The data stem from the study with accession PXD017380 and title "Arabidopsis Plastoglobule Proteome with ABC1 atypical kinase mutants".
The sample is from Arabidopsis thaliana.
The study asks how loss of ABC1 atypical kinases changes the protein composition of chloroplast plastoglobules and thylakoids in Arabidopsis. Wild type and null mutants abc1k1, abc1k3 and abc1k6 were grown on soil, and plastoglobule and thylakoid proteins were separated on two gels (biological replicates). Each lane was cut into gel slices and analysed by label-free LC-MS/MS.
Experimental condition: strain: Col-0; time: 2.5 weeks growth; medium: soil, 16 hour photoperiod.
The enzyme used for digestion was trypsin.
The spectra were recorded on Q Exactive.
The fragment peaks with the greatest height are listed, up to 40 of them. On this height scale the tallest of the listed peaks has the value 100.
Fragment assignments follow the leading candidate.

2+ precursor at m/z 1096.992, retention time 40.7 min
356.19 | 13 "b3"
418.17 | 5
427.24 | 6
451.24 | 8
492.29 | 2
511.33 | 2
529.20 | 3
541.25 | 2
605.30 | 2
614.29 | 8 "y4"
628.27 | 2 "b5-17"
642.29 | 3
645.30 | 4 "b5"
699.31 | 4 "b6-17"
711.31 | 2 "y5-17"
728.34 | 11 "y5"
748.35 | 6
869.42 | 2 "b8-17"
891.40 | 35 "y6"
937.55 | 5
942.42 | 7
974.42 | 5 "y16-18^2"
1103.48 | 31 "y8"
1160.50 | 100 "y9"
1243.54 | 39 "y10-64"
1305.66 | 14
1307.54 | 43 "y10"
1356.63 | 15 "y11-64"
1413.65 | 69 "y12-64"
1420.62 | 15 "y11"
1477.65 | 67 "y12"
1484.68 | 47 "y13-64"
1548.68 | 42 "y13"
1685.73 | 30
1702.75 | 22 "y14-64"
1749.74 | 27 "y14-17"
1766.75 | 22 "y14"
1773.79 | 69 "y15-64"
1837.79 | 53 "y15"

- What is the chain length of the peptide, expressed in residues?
  It has 18 residues.

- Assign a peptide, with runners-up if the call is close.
  NLQAW[Dioxidation]AGLM[Oxidation]GPDYNYFER, 90%

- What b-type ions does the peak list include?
  b3 and b5.

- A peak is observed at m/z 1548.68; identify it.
  Peak m/z 1548.68 -> y13: the last 13 residues (AGLMGPDYNYFER), charge 1+.